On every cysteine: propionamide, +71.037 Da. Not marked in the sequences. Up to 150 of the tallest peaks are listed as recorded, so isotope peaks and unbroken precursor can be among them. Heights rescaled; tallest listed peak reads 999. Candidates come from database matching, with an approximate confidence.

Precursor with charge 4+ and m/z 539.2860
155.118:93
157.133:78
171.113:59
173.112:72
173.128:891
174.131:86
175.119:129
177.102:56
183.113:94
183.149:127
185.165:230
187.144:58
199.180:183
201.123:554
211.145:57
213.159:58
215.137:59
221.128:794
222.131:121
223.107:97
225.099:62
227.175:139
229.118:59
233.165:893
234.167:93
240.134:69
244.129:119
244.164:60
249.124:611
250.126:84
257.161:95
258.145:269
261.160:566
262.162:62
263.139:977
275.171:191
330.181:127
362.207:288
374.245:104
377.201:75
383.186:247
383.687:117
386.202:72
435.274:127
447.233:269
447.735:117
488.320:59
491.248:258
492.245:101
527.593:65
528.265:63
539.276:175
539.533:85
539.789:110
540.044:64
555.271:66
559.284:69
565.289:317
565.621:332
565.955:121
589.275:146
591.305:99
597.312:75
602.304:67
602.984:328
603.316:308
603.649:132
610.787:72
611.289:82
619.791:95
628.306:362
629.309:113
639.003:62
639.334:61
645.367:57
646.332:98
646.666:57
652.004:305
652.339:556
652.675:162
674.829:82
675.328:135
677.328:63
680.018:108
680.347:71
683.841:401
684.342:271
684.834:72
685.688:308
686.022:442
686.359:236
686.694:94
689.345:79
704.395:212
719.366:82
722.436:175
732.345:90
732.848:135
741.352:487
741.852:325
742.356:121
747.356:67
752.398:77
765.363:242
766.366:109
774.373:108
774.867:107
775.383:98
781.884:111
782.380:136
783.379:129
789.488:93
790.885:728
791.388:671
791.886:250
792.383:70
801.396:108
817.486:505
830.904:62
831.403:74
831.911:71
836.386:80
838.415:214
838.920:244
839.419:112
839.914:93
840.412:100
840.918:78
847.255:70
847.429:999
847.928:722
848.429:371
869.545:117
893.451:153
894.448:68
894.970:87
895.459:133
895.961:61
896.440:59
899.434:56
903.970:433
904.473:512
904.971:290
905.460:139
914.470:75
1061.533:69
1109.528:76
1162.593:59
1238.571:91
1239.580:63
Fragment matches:
275.171  y2
491.248  y4
628.306  y5
765.363  y6
383.186  y6++
893.451  y7
447.233  y7++
1109.528  y9
555.271  y9++
1238.571  y10
619.791  y10++
683.841  y11++
741.352  y12++
790.885  y13++
527.593  y13+++
847.429  y14++
565.289  y14+++
903.970  y15++
602.984  y15+++
652.004  y16+++
685.688  y17+++
201.123  b2
257.161  y2-H2O
258.145  y2-NH3
386.202  y3-H2O
747.356  y6-H2O
610.787  y10-H2O++
674.829  y11-H2O++
675.328  y11-NH3++
732.345  y12-H2O++
781.884  y13-H2O++
782.380  y13-NH3++
838.415  y14-H2O++
838.920  y14-NH3++
894.970  y15-H2O++
895.459  y15-NH3++
183.113  b2-H2O
330.181  b3-H2O
173.128  a2
185.165  int(LV-CO)
199.180  int(LL-CO)
213.159  int(LV)
221.128  int(TF-CO)
225.099  int(HS)
227.175  int(LL)
233.165  int(FL-CO)
244.129  int(DK)
249.124  int(TF)
261.160  int(FL)
362.207  int(TFL)
374.245  int(FLL)
174.131  a2 isotope
222.131  int(TF-CO) isotope
234.167  int(FL-CO) isotope
250.126  int(TF) isotope
262.162  int(FL) isotope
383.687  y6++ isotope
447.735  y7++ isotope
565.621  y14+++ isotope
565.955  y14+++ 2nd isotope
603.316  y15+++ isotope
603.649  y15+++ 2nd isotope
611.289  y10-H2O++ isotope
629.309  y5 isotope
652.339  y16+++ isotope
652.675  y16+++ 2nd isotope
684.342  y11++ isotope
686.022  y17+++ isotope
686.359  y17+++ 2nd isotope
686.694  y17+++ 3rd isotope
732.848  y12-H2O++ isotope
741.852  y12++ isotope
742.356  y12++ 2nd isotope
766.366  y6 isotope
791.388  y13++ isotope
791.886  y13++ 2nd isotope
792.383  y13++ 3rd isotope
839.419  y14-NH3++ isotope
839.914  y14-NH3++ 2nd isotope
840.412  y14-NH3++ 3rd isotope
847.928  y14++ isotope
848.429  y14++ 2nd isotope
894.448  y7 isotope
895.961  y15-NH3++ isotope
904.473  y15++ isotope
904.971  y15++ 2nd isotope
1239.580  y10 isotope
Candidates:
1. VTFLLVDKETDKHHSEQK 99%
Mods: none; Calculated mass: 2153.1117 Da; Precursor mass error: +1.5 ppm; Intensity explained: 76%; Backbone bonds with an ion: 14 of 17; Protein match: Na(+)/H(+) exchange regulatory cofactor NHE-RF3 (PDZK1, Q3T0X8); Position in protein: 206-223; Taxon: Bos taurus; Measured neutral mass: 2153.115 Da; Order not shown by the fragments: T10-D11, S15-E16, Q17-K18

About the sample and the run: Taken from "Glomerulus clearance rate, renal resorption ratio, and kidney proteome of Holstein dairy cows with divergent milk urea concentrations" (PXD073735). Sample source (organism): Bos taurus. Recorded for this sample: strain: German Holstein; material: kidney cortex and medulla; medium: total mixed ration, 15% crude protein. The digesting enzyme was trypsin. The spectra were recorded on Q Exactive HF.